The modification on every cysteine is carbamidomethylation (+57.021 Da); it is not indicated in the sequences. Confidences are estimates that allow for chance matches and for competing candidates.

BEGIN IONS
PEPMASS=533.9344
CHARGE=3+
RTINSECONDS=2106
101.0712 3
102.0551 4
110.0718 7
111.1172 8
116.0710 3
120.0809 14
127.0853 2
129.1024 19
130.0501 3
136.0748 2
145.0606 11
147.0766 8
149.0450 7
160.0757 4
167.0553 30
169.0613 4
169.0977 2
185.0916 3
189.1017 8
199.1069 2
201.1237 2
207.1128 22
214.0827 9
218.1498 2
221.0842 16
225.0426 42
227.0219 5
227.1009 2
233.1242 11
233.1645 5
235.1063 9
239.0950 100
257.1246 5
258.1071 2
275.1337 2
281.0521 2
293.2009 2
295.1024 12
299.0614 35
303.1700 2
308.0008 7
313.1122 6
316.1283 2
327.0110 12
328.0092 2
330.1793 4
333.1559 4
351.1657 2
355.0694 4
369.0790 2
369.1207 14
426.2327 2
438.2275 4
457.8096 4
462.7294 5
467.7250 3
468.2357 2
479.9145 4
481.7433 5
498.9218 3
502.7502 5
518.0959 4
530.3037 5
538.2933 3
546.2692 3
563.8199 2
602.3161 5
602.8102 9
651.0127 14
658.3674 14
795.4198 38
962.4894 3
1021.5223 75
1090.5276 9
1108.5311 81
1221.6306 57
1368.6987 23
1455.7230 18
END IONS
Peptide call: GSSFLSPEHQRVQQ - high
PTMs: none
Chemical formula: C68H106N22O23
Calculated monoisotopic mass: 1598.7801 Da
Measured neutral mass: 1598.781 Da
Annotation: 1108.5311 = y9+; 1021.5223 = y8+; 1221.6306 = y10+; 795.4198 = y6+; 1368.6987 = y11+; 207.1128 = internal-SF-CO; 1455.7230 = y12+; 120.0809 = imm. F; 658.3674 = y5+; 145.0606 = b2+; 214.0827 = b3-H2O+; 235.1063 = internal-SF; 602.8102 = y10-NH3++; 1090.5276 = y9-H2O+; 147.0766 = y1+; 110.0718 = imm. H; 530.3037 = y4+; 602.3161 = y10-H2O++; 502.7502 = y8-NH3++; 462.7294 = y7++; 257.1246 = y2-H2O+; 102.0551 = imm. E; 185.0916 = internal-SP; 546.2692 = y9-NH3++; 130.0501 = y1-NH3+; 101.0712 = imm. Q; 199.1069 = internal-PE-CO; 201.1237 = internal-LS; 258.1071 = y2-NH3+; 275.1337 = y2+; 227.1009 = internal-PE

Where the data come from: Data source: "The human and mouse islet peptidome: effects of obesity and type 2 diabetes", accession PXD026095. The study covers Homo sapiens and Mus musculus. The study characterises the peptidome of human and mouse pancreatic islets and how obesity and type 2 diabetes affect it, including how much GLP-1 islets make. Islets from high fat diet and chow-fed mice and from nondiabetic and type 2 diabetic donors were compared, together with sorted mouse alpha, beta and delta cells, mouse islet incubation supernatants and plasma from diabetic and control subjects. The samples were not digested with a protease. Instrument of acquisition: Q Exactive.